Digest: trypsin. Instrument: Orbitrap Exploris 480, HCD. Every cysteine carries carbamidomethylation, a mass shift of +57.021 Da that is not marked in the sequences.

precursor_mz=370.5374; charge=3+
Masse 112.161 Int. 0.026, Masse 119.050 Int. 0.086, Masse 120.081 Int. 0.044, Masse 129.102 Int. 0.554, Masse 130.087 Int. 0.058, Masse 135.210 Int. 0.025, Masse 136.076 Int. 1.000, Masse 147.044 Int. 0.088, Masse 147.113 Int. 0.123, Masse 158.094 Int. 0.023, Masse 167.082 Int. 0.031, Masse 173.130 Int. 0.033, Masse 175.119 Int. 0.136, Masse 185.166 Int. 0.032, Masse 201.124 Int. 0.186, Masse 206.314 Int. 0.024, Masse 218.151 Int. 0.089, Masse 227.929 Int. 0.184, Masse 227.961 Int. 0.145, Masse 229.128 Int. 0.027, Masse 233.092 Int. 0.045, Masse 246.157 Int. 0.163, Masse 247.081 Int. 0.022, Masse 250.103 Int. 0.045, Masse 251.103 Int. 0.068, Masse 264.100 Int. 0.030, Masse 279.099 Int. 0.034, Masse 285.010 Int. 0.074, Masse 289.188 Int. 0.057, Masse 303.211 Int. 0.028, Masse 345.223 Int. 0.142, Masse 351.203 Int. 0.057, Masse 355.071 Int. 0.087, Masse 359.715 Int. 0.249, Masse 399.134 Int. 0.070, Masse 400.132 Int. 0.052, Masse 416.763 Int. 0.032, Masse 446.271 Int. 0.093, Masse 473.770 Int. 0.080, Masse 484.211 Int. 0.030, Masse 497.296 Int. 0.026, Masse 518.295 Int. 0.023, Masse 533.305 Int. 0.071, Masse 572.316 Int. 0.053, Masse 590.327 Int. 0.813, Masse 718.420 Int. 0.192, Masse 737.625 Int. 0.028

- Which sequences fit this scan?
  YDLKGSTVAR (very high)

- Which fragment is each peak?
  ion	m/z
immonium Y	136.076
y6	590.327
y7(2+)	359.715
y7	718.420
internal-TV	201.124
y2	246.157
y3	345.223
y1	175.119
y4	446.271
y9(2+)	473.770
y5	533.305
a2	251.103
y7-17(2+)	351.203
y6-18	572.316
b2	279.099
internal-TV-28	173.130
y2-17	229.128
y1-17	158.094

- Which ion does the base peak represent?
  m/z: 136.076 | Ion: immonium Y | Description: the immonium ion of tyrosine

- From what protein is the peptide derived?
  Phosphatidylinositol 5-phosphate 4-kinase type-2 alpha (Pip4k2a, O70172, Mus musculus), residues 210 to 219; it is shared, with other genes numbering 5.

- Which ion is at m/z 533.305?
  That's y5 at m/z 533.305, in other words the last 5 residues (STVAR), charge 1+.

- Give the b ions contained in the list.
  b2.